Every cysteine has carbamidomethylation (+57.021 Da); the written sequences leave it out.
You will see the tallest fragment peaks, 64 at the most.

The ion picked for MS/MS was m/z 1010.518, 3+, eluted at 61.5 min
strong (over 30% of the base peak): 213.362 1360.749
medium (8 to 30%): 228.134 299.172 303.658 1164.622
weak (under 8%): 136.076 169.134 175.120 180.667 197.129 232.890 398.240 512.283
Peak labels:
- y1+ +R, 175.12
- y10+, 1164.62
- y12+ +PV, 1360.75
- b2+ +NL, 228.13
- b3+ +A, 299.17
- b4+ +V, 398.24
- b5+ +N, 512.28
- int VP-CO, 169.13
- int VP, 197.13
Possible peptides: {"NLAVNPQGGNTGM[+15.9949]VGGSVPVFDEIILSTAR": "60%", "none of these": "40%"}
Observed mass: 3028.532 Da

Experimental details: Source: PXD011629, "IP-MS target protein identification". Peptides were produced with trypsin as the protease. Fragmentation | HCD.